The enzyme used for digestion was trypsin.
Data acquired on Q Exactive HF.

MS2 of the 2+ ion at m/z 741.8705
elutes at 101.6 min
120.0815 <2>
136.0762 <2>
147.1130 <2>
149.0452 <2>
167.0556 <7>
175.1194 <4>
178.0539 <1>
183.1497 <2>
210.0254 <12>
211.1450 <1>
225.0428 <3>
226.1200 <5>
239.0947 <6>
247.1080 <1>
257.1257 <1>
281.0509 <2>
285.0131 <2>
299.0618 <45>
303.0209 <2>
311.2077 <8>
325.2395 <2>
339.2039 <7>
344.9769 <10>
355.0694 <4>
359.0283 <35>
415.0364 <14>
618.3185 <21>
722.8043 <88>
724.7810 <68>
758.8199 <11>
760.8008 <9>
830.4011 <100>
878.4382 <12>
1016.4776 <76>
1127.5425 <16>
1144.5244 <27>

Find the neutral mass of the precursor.
Take the m/z, subtract 1.00728, multiply what remains by 2, and you get 1481.726 Da.

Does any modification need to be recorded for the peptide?
Nope.

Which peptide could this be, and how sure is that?
AGPLQWPDLNSER (99%)

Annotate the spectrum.
830.4011 y7; 1016.4776 y8; 1144.5244 y9; 618.3185 y5; 311.2077 a4; 339.2039 b4; 226.1200 b3; 175.1194 y1